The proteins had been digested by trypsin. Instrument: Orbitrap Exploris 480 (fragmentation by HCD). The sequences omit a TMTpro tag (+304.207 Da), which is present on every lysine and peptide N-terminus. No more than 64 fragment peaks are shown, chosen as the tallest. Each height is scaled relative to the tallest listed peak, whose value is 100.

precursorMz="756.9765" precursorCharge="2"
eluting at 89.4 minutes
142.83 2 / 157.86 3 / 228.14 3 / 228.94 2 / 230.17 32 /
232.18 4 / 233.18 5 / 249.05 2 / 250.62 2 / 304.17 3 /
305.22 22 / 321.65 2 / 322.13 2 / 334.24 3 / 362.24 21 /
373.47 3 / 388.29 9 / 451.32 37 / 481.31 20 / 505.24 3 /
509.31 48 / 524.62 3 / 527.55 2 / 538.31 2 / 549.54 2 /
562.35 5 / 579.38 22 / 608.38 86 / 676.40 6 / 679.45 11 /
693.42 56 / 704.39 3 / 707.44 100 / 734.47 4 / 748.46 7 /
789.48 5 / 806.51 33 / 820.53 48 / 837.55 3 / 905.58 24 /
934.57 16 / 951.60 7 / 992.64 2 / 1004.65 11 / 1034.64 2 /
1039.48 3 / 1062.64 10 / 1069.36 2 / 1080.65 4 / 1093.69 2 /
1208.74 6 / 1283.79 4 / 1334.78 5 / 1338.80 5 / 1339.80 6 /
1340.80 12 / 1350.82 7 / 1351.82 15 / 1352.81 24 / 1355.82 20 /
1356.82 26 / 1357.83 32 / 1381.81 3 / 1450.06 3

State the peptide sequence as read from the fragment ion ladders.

Precursor record: m/z 756.9765 | charge 2+ | neutral mass 1511.938 Da.

For the y series, read from the C-terminus and start from water plus a proton (19.018):
y1 451.32: +432.30 = K(+304.21)
y2 579.38: +128.06 = Q
y3 693.42: +114.04 = N
y4 806.51: +113.09 = L/I
y5 905.58: +99.07 = V
y6 1004.65: +99.07 = V
MH+ - last y ion: 508.30 = tentatively F + G, after taking off the terminal +304.21, order unknown

In the b series, reading runs from the N-terminus and begins at a proton (1.007):
b1 362.24: +361.23 = G with the terminal +304.21
b2 509.31: +147.07 = F
b3 608.38: +99.07 = V
b4 707.44: +99.06 = V
b5 820.53: +113.09 = L/I
b6 934.57: +114.04 = N
b7 1062.64: +128.07 = Q
From: last b ion; to: whole peptide (MH+ - H2O); difference: 432.30 = K(+304.21)

With a calculated mass of 1511.932 Da, GFVVINQK is the matched peptide. The ladders do not distinguish L from I.

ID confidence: 0.99
Annotated peaks:
228.14 int(IN)
305.22 cleaved tag
334.24 a1
362.24 b1
451.32 y1
481.31 a2
509.31 b2
562.35 y2-NH3
579.38 y2
608.38 b3
676.40 y3-NH3
679.45 a4
693.42 y3
707.44 b4
748.46 precursor-NH3²⁺
789.48 y4-NH3
806.51 y4
820.53 b5
905.58 y5
934.57 b6
1004.65 y6
1034.64 a7
1062.64 b7